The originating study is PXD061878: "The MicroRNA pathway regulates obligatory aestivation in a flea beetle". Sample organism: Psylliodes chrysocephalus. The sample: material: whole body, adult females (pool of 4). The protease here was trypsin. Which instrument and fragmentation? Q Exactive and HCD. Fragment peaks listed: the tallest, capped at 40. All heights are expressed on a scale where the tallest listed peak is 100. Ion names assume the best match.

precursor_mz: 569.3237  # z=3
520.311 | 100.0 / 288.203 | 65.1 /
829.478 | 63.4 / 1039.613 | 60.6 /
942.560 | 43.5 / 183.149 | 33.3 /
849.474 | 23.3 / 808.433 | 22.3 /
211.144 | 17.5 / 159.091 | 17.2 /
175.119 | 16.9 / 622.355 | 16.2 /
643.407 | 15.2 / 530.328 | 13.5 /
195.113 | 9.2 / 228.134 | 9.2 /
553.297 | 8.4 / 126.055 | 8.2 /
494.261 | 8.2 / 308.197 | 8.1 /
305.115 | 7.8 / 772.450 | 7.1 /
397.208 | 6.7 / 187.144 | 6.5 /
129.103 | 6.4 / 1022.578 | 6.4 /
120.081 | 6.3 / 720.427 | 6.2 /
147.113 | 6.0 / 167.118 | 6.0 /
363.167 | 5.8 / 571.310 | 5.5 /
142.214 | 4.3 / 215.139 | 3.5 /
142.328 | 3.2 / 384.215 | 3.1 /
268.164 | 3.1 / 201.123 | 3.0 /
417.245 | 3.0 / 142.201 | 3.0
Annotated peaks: 120.081: imm(F); 129.103: y1-H2O; 147.113: y1; 159.091: imm(W); 228.134: b2; 553.297: b5-H2O; 571.310: b5; 622.355: y5; 808.433: y6
Best candidate: VQETILTLWTNFIK
P(correct): 70%
Alternatives: VQETLLTLWTNFIK [20%]